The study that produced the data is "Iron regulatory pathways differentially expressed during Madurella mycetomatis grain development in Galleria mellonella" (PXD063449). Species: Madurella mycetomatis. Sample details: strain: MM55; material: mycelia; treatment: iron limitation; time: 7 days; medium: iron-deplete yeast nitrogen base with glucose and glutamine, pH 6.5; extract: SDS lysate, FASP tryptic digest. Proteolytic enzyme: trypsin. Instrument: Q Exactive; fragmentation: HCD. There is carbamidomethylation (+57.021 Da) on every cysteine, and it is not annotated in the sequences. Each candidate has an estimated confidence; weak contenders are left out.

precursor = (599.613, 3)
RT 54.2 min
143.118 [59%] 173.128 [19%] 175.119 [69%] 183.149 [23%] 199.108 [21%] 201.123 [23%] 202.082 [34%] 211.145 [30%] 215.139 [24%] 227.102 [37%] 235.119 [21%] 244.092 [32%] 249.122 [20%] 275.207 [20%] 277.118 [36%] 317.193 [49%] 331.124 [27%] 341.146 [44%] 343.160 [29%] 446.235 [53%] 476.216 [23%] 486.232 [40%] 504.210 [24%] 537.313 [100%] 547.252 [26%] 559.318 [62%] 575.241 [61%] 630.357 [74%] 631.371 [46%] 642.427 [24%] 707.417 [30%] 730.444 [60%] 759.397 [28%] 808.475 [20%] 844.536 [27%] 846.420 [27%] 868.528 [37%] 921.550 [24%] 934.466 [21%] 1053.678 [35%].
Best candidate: SNEYEQLSSEALEAAR (prob. 99%)
Explained intensity: 29%
Bonds covered: 9 of 15
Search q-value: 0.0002
Residues whose order the peaks leave open: S1-N2, Y4-S8
Peak labels: y1 at 175.119; b2 at 202.082; y3 at 317.193; b3 at 331.124; y4 at 446.235; y5 at 559.318; y6 at 630.357; y7 at 759.397; y8 at 846.420